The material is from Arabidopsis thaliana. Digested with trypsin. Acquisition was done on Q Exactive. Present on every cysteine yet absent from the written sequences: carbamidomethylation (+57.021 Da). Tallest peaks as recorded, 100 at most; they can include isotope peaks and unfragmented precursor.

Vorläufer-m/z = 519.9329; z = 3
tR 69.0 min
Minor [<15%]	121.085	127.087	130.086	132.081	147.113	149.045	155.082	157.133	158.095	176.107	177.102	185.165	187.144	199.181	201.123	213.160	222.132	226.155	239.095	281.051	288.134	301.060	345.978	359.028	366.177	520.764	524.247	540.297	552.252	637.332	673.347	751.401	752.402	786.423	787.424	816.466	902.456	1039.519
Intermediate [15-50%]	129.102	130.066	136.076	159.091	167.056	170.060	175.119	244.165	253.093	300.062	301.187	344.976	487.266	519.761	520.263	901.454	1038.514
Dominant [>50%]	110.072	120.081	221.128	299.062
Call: TFSAIHDLWWGPK
Confidence: 0.99
Not ruled out: none
Modified residues: none | Formula: C76H104N18O18 | Calculated mass: 1556.7776 Da | Explained intensity: 57% | Cleavages seen: 8 of 12 | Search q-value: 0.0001 | Precursor neutral mass: 1556.777 Da | Order taken from the database: T1-I5
Annotated peaks: y1 (147.113) | y2 (244.165) | y3 (301.187) | y4 (487.266) | y5 (673.347) | y6 (786.423) | y7 (901.454) | y8 (1038.514) | y1-18 (129.102) | y1-17 (130.086) | y2-18 (226.155) | a2 (221.128) | int(GP-28) (127.087) | int(GP) (155.082) | int(HD) (253.093) | int(IHD) (366.177) | int(HDLW) (552.252) | Imm-H (110.072) | Imm-F (120.081) | Imm-W (159.091) | Imm-F M+1 (121.085) | a2 M+1 (222.132) | y6 M+1 (787.424) | y7 M+1 (902.456) | y8 M+1 (1039.519)